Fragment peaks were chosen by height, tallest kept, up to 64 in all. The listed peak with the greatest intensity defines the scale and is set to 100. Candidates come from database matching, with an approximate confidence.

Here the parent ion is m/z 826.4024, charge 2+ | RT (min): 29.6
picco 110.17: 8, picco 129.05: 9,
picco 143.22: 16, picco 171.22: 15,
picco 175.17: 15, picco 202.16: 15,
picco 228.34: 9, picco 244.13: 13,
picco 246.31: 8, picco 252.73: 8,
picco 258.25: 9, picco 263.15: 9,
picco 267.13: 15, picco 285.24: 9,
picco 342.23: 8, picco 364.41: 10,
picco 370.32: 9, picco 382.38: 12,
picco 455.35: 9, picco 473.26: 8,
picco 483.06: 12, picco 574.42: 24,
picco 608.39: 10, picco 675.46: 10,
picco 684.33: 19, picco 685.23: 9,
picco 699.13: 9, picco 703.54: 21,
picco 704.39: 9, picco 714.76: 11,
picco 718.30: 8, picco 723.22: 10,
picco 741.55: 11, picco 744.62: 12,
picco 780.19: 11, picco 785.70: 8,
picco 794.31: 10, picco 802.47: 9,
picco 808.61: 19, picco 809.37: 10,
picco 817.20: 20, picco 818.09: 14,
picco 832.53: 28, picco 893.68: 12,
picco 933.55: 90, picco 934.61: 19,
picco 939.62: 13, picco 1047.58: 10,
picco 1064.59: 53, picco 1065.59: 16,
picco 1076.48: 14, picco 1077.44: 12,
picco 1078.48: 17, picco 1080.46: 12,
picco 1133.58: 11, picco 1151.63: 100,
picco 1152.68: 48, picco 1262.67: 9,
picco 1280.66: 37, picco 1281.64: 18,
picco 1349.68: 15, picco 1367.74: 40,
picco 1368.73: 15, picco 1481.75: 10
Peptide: GLNSESMTEETLK(+57.02)R
Probability: 0.75
Close rivals: nothing close
Peak labels: 175.17 (y1), 574.42 (y4), 703.54 (y5), 832.53 (y6), 933.55 (y7), 1064.59 (y8), 1151.63 (y9), 1280.66 (y10), 1367.74 (y11), 684.33 (y11 2+), 1481.75 (y12), 741.55 (y12 2+), 171.22 (b2), 285.24 (b3), 1078.48 (b10), 342.23 (y2-H2O), 455.35 (y3-H2O), 1047.58 (y8-NH3), 1133.58 (y9-H2O), 1262.67 (y10-H2O), 1349.68 (y11-H2O), 267.13 (b3-H2O), 802.47 (b8-H2O), 143.22 (a2), 473.26 (a5 or y3), 704.39 (y5 isotope), 934.61 (y7 isotope), 1065.59 (y8 isotope), 1152.68 (y9 isotope), 1281.64 (y10 isotope), 1368.73 (y11 isotope)

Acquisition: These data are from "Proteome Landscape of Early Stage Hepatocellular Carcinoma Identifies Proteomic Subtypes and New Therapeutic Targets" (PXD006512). Source species: Homo sapiens. The enzyme used for digestion was trypsin. Mass spectrometer Orbitrap Fusion, fragmentation HCD. Fragment m/z values are accurate only to about 0.5.